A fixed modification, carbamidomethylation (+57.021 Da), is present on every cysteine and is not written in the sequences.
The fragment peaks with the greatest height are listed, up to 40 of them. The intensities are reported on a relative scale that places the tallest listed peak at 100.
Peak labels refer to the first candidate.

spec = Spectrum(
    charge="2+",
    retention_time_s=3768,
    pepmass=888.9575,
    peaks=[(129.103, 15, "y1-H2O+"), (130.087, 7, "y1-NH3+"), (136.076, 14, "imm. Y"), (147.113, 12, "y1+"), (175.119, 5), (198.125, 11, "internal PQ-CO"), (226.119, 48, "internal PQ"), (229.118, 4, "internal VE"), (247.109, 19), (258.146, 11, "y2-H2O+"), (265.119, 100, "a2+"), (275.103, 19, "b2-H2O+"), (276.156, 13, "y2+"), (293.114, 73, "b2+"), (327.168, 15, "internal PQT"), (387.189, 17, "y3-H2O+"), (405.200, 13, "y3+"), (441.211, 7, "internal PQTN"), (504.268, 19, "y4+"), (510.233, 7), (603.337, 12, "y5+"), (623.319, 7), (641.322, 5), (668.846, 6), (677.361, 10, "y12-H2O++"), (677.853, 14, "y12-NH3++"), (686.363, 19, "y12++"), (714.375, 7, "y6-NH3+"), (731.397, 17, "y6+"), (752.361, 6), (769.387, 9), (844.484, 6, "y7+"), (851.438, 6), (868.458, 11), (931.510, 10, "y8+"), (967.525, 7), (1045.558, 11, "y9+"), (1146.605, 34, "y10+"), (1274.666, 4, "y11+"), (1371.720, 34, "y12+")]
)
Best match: EYIPQTNSIQVVEEK (very high)
Modifications: none | Calculated mass: 1775.8941 Da | Error: +3.5 ppm | Share of listed intensity explained: 87% | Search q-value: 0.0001 | Protein's organism: Kuenenia stuttgartiensis | Neutral mass: 1775.900 Da

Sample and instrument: The study covers Candidatus Kuenenia stuttgartensis and Candidatus Brocadia sapporoensis. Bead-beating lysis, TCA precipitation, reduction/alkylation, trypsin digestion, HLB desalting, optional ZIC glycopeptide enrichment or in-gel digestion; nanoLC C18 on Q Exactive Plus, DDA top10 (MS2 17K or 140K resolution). Sample details: material: enrichment culture biomass. The proteins underwent trypsin digestion. Fragmentation mode: HCD.